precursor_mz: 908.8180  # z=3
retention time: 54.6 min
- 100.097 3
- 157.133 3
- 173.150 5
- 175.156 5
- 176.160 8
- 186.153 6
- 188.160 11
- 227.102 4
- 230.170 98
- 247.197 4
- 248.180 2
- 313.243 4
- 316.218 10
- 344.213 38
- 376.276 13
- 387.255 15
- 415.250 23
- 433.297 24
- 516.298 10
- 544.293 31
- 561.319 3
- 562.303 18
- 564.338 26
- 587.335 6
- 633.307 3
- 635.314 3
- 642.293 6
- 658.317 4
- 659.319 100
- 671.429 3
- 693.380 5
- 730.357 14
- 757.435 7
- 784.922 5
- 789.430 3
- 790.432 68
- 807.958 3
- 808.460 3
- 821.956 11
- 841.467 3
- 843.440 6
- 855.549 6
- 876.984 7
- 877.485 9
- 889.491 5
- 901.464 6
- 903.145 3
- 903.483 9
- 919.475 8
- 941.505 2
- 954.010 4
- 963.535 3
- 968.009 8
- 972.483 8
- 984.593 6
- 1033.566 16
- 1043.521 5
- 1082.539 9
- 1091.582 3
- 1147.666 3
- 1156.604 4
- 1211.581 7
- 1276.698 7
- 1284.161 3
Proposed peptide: [TMT6plex]-NAEN[Deamidated]AIEALK[TMT6plex]EYEPEMGK[TMT6plex], very strong
PTMs: a TMT 6/10/11-plex tag on the N-terminus, deamidation on N4, a TMT 6/10/11-plex tag on K10 and a TMT 6/10/11-plex tag on K18
Formula: C111[13C]12H197N24[15N]3O39S
Theoretical neutral mass: 2723.4296 Da
Backbone bonds with an ion: 17 of 17
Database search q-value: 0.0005
Residues whose order the peaks leave open: none
Peak identities: y1 = 376.276 | y2 = 433.297 | y3 = 564.338 | y4 = 693.380 | y5 = 790.432 | y6 = 919.475 | y7 = 1082.539 | y8 = 1211.581 | y9^2+ = 784.922 | y10^2+ = 841.467 | y11^2+ = 876.984 | y12^2+ = 941.505 | y14^2+ = 1033.566 | b1 = 344.213 | b2 = 415.250 | b3 = 544.293 | b4 = 659.319 | b5 = 730.357 | b6 = 843.440 | b7 = 972.483 | b8 = 1043.521 | b9 = 1156.604 | b10^2+ = 757.435 | b11^2+ = 821.956 | b12^2+ = 903.483 | b13^2+ = 968.009 | y6-18 = 901.464 | b4-17 = 642.293 | a1 = 316.218 | a2 = 387.255 | a3 = 516.298 | precursor-17^3+ = 903.145 | int(EP) = 227.102 | int(EALK[TMT6plex]) = 671.429 | tag ion = 230.170 | y11^2+ isotope = 877.485

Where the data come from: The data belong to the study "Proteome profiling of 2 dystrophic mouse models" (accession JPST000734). organism=Mus musculus. Sample details: strain: C57BL/6 background; material: tibialis anterior muscle; health: mixed: healthy and Duchenne muscular dystrophy models; time: 16 weeks of age; multiplexed genotypes: wild type, mdx, mdx52 (3 mice each); fraction: IEF fraction 23. Proteins were proteolysed with trypsin. Setup: Q Exactive, HCD.